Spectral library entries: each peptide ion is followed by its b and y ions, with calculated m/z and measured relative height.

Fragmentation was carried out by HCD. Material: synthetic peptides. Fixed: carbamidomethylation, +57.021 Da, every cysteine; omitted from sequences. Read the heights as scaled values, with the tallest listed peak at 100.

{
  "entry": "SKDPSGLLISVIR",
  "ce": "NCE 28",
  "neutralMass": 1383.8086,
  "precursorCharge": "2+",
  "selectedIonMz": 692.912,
  "mz": [175.119, 216.134, 288.203, 331.161, 387.271, 428.214, 474.303, 515.246, 527.835, 572.267, 585.348, 587.388, 649.396, 685.352, 700.472, 798.436, 813.556, 870.577, 911.520, 957.609, 1054.662, 1169.689, 1210.704],
  "intensity": [5.00, 39.99, 2.00, 66.99, 2.00, 2.00, 12.00, 2.00, 21.00, 2.00, 12.00, 12.00, 6.00, 6.00, 17.00, 4.00, 5.00, 10.00, 3.00, 9.00, 100.00, 43.99, 1.00],
  "label": ["y1", "b2", "y2", "b3", "y3", "b4", "y4", "b5", "y10++", "b6", "y11++", "y5", "y12++", "b7", "y6", "b8", "y7", "y8", "b9", "y9", "y10", "y11", "b12"]
}

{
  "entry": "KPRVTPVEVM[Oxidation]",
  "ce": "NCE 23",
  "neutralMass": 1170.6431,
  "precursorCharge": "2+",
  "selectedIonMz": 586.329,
  "mz": [166.053, 226.155, 265.122, 389.750, 394.164, 454.272, 481.325, 503.806, 522.281, 582.372, 590.285, 691.333, 778.493, 790.401, 907.536, 946.503, 1006.604, 1043.555],
  "intensity": [72.02, 3.00, 66.02, 2.00, 9.00, 28.00, 2.00, 100.00, 2.00, 22.00, 24.00, 2.00, 33.01, 2.00, 91.02, 3.00, 75.00, 10.00],
  "label": ["y1", "b2", "y2", "b7++", "y3", "b8++", "b4", "b9++", "y9++", "b5", "y5", "y6", "b7", "y7", "b8", "y8", "b9", "y9"]
}

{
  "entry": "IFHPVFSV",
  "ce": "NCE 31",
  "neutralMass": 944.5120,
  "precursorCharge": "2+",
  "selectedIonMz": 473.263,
  "mz": [118.086, 205.118, 261.160, 297.674, 352.187, 398.219, 495.271, 548.308, 594.340, 741.408, 828.440],
  "intensity": [49.00, 54.98, 1.00, 2.00, 3.00, 100.00, 6.00, 5.00, 34.01, 22.00, 12.00],
  "label": ["y1", "y2", "b2", "b5++", "y3", "b3", "b4", "y5", "b5", "b6", "b7"]
}

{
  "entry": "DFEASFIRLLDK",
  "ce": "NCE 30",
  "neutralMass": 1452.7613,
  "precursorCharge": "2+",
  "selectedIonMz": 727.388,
  "mz": [147.113, 262.140, 263.103, 375.224, 392.145, 452.784, 463.182, 483.738, 488.308, 496.300, 531.819, 550.214, 596.340, 644.409, 669.874, 697.283, 757.493, 810.367, 904.561, 966.468, 991.594, 1062.631, 1079.552, 1191.673, 1192.636, 1307.663],
  "intensity": [36.01, 52.98, 96.00, 13.00, 77.00, 2.00, 22.00, 10.00, 9.00, 13.00, 37.01, 10.00, 58.01, 32.01, 60.01, 4.00, 34.01, 3.00, 47.00, 14.00, 100.00, 89.01, 18.01, 48.00, 49.00, 37.99],
  "label": ["y1", "y2", "b2", "y3", "b3", "y7++", "b4", "b8++", "y4", "y8++", "y9++", "b5", "y10++", "y5", "y11++", "b6", "y6", "b7", "y7", "b8", "y8", "y9", "b9", "y10", "b10", "b11"]
}

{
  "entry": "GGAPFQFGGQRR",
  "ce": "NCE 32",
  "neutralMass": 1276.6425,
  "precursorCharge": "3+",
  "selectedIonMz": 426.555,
  "mz": [115.050, 175.119, 186.087, 287.164, 360.699, 424.728, 498.262, 546.789, 573.322, 582.307, 720.390, 848.449],
  "intensity": [7.00, 11.00, 7.00, 3.00, 11.00, 40.99, 100.00, 95.02, 3.00, 6.00, 4.00, 2.00],
  "label": ["b2", "y1", "b3", "y5++", "y6++", "y7++", "y8++", "y9++", "y5", "y10++", "y6", "y7"]
}

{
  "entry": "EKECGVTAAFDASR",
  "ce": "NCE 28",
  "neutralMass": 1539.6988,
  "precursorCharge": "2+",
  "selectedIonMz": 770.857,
  "mz": [175.119, 258.145, 262.151, 333.188, 369.182, 387.187, 448.215, 547.218, 595.283, 604.240, 666.321, 703.308, 706.335, 737.358, 804.356, 838.405, 875.393, 937.474, 946.430, 994.495, 1093.498, 1154.526, 1208.525, 1283.568],
  "intensity": [6.59, 10.99, 3.30, 31.86, 16.48, 30.76, 10.99, 5.49, 18.68, 3.30, 29.66, 8.79, 30.76, 31.86, 2.20, 100.00, 6.59, 18.68, 1.10, 58.25, 2.20, 67.04, 6.59, 71.44],
  "label": ["y1", "b2", "y2", "y3", "y7++", "b3", "y4", "b4", "y5", "b5", "y6", "b6", "y13++", "y7", "b7", "y8", "b8", "y9", "b9", "y10", "b10", "y11", "b11", "y12"]
}